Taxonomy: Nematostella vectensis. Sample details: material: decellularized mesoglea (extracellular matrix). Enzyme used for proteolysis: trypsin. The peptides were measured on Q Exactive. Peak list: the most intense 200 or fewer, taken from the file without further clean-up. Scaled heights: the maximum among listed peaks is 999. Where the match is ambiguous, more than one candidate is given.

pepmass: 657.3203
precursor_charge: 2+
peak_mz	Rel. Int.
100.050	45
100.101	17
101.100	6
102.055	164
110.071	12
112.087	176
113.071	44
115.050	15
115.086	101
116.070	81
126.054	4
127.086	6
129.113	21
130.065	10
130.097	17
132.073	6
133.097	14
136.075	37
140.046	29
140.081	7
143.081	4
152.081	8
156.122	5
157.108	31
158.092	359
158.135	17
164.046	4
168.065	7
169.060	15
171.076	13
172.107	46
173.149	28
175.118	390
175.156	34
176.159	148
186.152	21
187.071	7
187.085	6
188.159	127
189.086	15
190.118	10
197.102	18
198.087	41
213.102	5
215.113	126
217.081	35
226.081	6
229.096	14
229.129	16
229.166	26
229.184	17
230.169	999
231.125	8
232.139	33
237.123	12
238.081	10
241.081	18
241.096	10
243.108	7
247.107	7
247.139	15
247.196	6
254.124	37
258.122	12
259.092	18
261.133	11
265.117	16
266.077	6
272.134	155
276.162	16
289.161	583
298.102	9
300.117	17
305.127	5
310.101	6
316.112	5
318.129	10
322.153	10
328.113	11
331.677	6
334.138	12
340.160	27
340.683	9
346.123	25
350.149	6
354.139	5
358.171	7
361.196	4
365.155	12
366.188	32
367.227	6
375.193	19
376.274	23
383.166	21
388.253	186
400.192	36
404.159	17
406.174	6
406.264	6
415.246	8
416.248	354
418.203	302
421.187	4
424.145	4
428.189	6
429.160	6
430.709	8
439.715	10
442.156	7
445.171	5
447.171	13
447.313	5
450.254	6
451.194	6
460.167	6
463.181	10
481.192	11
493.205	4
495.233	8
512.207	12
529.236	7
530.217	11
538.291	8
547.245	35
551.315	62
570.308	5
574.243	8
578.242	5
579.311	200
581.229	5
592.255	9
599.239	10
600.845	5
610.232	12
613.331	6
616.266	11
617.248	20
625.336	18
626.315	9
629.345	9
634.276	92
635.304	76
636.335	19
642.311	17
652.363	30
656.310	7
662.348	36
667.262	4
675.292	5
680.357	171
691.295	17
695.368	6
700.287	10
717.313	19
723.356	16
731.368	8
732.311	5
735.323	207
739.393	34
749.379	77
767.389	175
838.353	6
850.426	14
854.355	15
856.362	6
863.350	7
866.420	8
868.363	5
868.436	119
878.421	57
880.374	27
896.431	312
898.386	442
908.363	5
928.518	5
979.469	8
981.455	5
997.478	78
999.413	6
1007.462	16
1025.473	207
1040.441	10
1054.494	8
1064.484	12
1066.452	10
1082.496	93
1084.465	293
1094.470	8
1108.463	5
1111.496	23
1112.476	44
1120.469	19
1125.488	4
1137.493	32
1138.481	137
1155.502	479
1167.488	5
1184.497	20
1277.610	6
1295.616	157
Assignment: (tmt)-WYTSEEGGR [confident, 99%]
Calculated monoisotopic mass: 1312.6251 Da | Intensity explained: 68% | Cleavages seen: 8 of 8 | Taxon: Nematostella vectensis | Measured neutral mass: 1312.626 Da | Order not fixed by the main ion series: none
Annotated peaks: 230.17 whole tag, 289.16 y3, 898.39 y8, 175.12 y1, 158.09 y1-NH3, 416.25 b1, 896.43 b5, 418.20 y4, 735.32 y7, 1025.47 b6, 579.31 b2, 388.25 a1, 112.09 immonium R-NH3, 767.39 b4, 680.36 b3, 102.06 immonium E, 272.13 y3-NH3, 215.11 y2-NH3, 868.44 a5, 1082.50 b7, 634.28 y6, 997.48 a6, 749.38 b4-H2O, 551.32 a2, 878.42 b5-H2O, 136.08 immonium Y, 400.19 y4-H2O, 662.35 b3-H2O, 547.25 y5, 217.08 internal SE, 739.39 a4, 232.14 y2, 157.11 y1-H2O, 652.36 a3, 880.37 y8-H2O, 346.12 internal SEE, 129.11 immonium R, 617.25 y6-NH3, 717.31 y7-H2O, 259.09 internal EE, 241.08 internal EE-H2O, 300.12 internal TSE-H2O, 1007.46 b6-H2O, 265.12 y5-H2O(2+), 169.06 internal EG-H2O, 115.05 internal GG, 189.09 internal TS, 171.08 internal TS-H2O, 447.17 internal TSEE, 1064.48 b7-H2O, 530.22 y5-NH3, 481.19 internal YTSE, 616.27 y6-H2O, 328.11 internal SEE-H2O, 318.13 internal TSE, 298.10 internal EEG-H2O, 1054.49 a7, 187.07 internal EG, 529.24 y5-H2O, 316.11 internal EEG